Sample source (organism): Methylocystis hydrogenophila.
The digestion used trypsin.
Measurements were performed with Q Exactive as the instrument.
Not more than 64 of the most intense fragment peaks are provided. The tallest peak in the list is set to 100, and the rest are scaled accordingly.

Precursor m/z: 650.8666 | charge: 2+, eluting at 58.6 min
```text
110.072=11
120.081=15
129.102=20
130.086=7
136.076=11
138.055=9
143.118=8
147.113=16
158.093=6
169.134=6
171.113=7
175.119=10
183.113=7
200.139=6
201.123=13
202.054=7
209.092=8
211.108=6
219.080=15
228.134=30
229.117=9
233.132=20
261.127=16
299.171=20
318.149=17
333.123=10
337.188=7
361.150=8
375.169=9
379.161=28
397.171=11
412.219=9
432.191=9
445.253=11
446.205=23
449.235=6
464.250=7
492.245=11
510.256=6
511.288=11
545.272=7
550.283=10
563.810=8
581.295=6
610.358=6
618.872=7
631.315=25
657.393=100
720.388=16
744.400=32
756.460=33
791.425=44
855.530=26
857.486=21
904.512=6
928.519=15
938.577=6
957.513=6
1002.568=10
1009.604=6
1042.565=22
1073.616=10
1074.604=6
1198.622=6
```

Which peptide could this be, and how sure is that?
INAM(ox)VVPGSGLVK
Conf.: 0.99

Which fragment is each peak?
ion	m/z
y1	147.113
y7	657.393
y8	756.460
y9	855.530
y10	1002.568
b2	228.134
b3	299.171
b4	446.205
b5	545.272
y1-18	129.102
y1-17	130.086
y11-64	1009.604
b2-17	211.108
a2	200.139
precursor-64^2	618.872
internal AM(ox)V	318.149
internal NAM(ox)	333.123
internal PGSGL	412.219
internal NAM(ox)V	432.191
internal PGSGLV	511.288
Likely interfering peptide: M(ox)LNALIADAQAR (2+, m/z 651.85): y1 175.119, b2 261.127, b3 375.169, y4 445.253, y6 631.315, y7 744.400, y8 857.486, y9 928.519, y10 1042.565